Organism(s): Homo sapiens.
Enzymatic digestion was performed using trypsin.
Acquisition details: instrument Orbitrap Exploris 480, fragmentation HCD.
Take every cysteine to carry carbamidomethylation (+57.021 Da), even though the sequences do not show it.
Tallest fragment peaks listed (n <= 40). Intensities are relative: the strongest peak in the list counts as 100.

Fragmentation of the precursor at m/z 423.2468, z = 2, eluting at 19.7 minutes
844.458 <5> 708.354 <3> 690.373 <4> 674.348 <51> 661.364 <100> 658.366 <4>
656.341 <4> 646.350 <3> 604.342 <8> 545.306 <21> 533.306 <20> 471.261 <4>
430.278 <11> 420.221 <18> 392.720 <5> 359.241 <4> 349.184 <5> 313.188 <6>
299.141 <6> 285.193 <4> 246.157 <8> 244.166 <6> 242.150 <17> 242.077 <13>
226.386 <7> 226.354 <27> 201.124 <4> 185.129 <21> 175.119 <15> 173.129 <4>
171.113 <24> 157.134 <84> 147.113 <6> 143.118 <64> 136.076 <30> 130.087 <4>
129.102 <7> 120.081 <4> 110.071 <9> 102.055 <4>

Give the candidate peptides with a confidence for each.
AIGALASSR
Reliability: 99%
Next best: none

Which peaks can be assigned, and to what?
y7 661.364 | a2 157.134 | int IG-CO 143.118 | int IG 171.113 | b2 185.129 | y5 533.306 | y4 420.221 | b3 242.150 | y1 175.119 | y6 604.342 | b4 313.188 | y3 349.184 | a4 285.193

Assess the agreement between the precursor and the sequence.
m/z (calc) = 423.2456; error = +2.8 ppm.

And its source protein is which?
Leucine zipper protein 1 (LUZP1, Q86V48), residues 563 to 571.

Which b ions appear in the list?
b2, b3 and b4.

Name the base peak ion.
Ion y7 is the peak at m/z 661.364: the last 7 residues (GALASSR), charge 1+.